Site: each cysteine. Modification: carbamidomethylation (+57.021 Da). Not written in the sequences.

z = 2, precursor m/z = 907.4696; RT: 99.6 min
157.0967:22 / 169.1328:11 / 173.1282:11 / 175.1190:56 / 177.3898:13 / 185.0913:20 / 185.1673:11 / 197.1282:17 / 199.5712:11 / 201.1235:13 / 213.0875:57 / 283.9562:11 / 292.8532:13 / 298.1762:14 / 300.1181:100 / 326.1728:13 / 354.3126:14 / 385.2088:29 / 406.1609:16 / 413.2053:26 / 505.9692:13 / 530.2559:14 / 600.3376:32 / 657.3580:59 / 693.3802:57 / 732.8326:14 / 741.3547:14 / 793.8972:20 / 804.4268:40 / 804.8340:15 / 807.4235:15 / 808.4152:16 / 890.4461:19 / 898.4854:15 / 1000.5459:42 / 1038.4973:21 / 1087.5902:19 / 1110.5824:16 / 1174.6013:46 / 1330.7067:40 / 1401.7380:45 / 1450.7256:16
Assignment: SPDIAGVSSPVFGPGGELK
Assignment confidence: 99%
Chemical formula: C81H128N20O27 | Precursor mass error: -0.6 ppm | Explained intensity: 58% | Backbone bonds with an ion: 10 of 18 | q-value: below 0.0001 | Protein: Transcriptional regulator, IclR family (Rmet_4142, Q1LFR7) | Protein positions: 185-203 | Species: Cupriavidus metallidurans
Explained peaks: y(6) 600.34, y(7) 657.36, y(8) 804.43, y(10) 1000.55, y(11) 1087.59, y(12) 1174.60, y(14) 1330.71, y(15) 1401.74, b(2) 185.09, b(3) 300.12, b(4) 413.21, a(2) 157.10, a(4) 385.21, internal-PV-CO 169.13, internal-PV 197.13, internal-PD 213.09, internal-PDI 326.17

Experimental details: Material from Cupriavidus metallidurans CH34 was analysed. Experimental condition: medium: Tris-buffered mineral salt medium with sodium gluconate. Enzymatic digestion was performed using trypsin. Precursors were fragmented using HCD; instrument: Orbitrap Exploris 480.